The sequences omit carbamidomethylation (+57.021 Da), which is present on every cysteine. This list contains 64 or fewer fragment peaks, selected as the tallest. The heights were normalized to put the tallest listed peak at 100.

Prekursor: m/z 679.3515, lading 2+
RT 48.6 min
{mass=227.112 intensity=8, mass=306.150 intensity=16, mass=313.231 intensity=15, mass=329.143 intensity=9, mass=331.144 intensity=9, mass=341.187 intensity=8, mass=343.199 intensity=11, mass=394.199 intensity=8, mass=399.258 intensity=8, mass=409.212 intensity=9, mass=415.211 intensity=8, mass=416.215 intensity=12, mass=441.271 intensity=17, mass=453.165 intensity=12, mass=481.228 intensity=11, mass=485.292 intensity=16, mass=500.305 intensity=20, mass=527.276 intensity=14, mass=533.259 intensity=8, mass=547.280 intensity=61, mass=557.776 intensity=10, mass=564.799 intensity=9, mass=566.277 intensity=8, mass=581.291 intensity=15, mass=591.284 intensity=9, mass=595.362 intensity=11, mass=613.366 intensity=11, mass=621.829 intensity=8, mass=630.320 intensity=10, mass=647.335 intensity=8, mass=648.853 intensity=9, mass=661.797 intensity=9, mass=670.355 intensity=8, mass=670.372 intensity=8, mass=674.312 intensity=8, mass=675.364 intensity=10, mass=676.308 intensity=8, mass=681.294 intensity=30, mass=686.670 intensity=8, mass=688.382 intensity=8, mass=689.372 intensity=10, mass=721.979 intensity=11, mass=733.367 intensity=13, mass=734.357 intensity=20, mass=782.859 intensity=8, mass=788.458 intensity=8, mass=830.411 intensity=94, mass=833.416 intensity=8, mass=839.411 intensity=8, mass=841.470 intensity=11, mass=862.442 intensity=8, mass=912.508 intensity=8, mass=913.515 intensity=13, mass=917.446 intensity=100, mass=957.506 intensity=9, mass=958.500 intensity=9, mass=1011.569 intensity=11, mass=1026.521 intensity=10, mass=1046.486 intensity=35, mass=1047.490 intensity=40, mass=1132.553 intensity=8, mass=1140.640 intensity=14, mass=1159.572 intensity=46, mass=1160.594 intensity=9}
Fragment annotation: {"547.280": "y5", "733.367": "y6 +W", "830.411": "y7 +P", "917.446": "y8 +S", "1046.486": "y9 +E", "1159.572": "y10 +L", "441.271": "b4", "670.355": "parent-H2O^2", "1047.490": "y9+i"}
Proposed peptide: VVLESPWPSSTR - high, 99%
PTMs: none; Molecular formula: C61H96N16O19; Monoisotopic mass: 1356.7038 Da; Mass error: -11.3 ppm; Cleavages seen: 6 of 11; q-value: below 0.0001; Measured neutral mass: 1356.688 Da; Order not shown by the fragments: P8-R12

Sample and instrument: The sample derives from Homo sapiens. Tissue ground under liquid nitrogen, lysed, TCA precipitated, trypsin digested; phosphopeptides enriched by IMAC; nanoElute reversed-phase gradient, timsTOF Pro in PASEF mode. Sample details: material: esophagogastric junction tissue. Cleavage enzyme: trypsin.